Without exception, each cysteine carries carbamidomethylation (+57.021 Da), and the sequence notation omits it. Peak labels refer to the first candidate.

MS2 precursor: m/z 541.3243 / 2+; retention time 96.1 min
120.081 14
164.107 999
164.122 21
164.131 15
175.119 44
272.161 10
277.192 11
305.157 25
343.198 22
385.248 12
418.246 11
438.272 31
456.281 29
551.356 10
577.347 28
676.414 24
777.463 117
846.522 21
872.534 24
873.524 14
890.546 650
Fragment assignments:
175.119	y1+
577.347	y5+
676.414	y6+
777.463	y7+
890.546	y8+
305.157	y2-NH3+
418.246	y3-NH3+
872.534	y8-H2O+
873.524	y8-NH3+
164.107	a1+
277.192	a2+
272.161	TVA internal
343.198	TVAA internal
385.248	LTVA internal
120.081	imm(F)
Top hit: (+28.03)-YLTVAAIFR [high, 90%]
Modified residues: dimethylation on the N-terminus
Calculated monoisotopic mass: 1080.6332 Da
Explained intensity: 94%
Bonds covered: 5 of 8
Measured neutral mass: 1080.634 Da
Residues whose order the peaks leave open: A5-F8

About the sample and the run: Species: Mus musculus. Sample details: strain: C57BL/6; material: primary cortical neurons (embryonic, 7 days in vitro); medium: neurobasal medium with B27; extract: N-terminal peptide enrichment (TAILS); fraction: fraction 1. The digest was prepared with trypsin. The mass spectrometer used was LTQ Orbitrap, with HCD as the fragmentation method.